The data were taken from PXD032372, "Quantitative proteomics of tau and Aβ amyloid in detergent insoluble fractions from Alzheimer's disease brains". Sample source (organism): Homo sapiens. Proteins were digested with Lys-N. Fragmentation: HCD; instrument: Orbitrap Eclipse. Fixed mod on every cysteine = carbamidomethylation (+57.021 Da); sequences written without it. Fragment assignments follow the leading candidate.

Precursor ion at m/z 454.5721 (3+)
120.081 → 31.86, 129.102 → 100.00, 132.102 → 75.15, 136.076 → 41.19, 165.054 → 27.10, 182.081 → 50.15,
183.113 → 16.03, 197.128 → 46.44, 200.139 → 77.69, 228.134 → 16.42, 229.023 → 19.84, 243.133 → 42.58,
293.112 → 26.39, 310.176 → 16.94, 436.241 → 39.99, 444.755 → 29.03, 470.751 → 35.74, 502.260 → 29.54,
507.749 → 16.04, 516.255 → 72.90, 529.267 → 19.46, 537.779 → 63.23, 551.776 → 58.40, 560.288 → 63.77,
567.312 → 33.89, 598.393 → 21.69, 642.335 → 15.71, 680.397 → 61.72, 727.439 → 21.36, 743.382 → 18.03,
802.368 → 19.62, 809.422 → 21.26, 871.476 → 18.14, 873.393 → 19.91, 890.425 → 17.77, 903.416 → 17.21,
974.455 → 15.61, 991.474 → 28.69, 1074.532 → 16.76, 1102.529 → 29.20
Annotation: {"132.10": "y1", "871.48": "b7", "436.24": "b7(2+)", "516.26": "b8(2+)", "551.78": "b9(2+)", "243.13": "y2-NH3", "507.75": "b8-NH3(2+)"}
Best match: KTAWRLDCAQL
Reliability: 90%
Modifications: only the fixed ones
Chemical formula: C59H96N18O17S
Precursor mass error: +1.7 ppm
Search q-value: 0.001
Protein match: 2',3'-cyclic-nucleotide 3'-phosphodiesterase (CNP, P09543)
Location: 151-161
Species: Homo sapiens
Neutral mass: 1360.694 Da